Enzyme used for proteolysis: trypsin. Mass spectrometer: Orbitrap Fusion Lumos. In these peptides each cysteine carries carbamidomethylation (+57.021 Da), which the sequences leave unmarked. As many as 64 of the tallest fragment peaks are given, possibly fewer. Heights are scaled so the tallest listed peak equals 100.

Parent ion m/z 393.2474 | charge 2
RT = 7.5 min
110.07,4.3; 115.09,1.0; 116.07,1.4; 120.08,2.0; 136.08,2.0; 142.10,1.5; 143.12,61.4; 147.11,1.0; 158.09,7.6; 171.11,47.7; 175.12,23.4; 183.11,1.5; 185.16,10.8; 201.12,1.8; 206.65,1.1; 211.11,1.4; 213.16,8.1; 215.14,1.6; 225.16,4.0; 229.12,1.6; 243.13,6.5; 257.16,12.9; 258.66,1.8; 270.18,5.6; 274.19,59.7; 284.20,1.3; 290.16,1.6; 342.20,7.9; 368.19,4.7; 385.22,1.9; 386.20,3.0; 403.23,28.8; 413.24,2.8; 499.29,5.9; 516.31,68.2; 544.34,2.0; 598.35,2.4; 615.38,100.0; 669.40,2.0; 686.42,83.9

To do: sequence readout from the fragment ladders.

The precursor, m/z 393.2474 with charge state 2+, has neutral mass 784.480 Da.

From the C-terminus, the y series, with water plus one proton (19.018) as its origin:
y1 175.12: +156.10 = R
y2 274.19: +99.07 = V
y3 403.23: +129.04 = E
y4 516.31: +113.08 = L/I
y5 615.38: +99.07 = V
y6 686.42: +71.04 = A
Step from the last y ion to MH+: 99.07 = V

Stepping through the b ions from the N-terminus, beginning from a proton (1.007):
b2 171.11: +170.10 = a gap that could be A + V, or G + L/I
b3 270.18: +99.07 = V

For the matched peptide, VAVLEVR, the calculated mass is 784.481 Da. The mass differences alone cannot distinguish L from I.

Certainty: confident
Fragment assignments:
* 175.12 = y1+
* 274.19 = y2+
* 403.23 = y3+
* 516.31 = y4+
* 258.66 = y4++
* 615.38 = y5+
* 686.42 = y6+
* 171.11 = b2+
* 270.18 = b3+
* 158.09 = y1-NH3+
* 257.16 = y2-NH3+
* 385.22 = y3-H2O+
* 386.20 = y3-NH3+
* 499.29 = y4-NH3+
* 598.35 = y5-NH3+
* 669.40 = y6-NH3+
* 143.12 = a2+
* 185.16 = int. VL-CO
* 201.12 = int. EV-CO
* 211.11 = int. EV-H2O
* 213.16 = int. VL
* 215.14 = int. LE-CO
* 229.12 = int. EV
* 243.13 = int. LE
* 284.20 = int. AVL
* 342.20 = int. VLE
* 413.24 = int. AVLE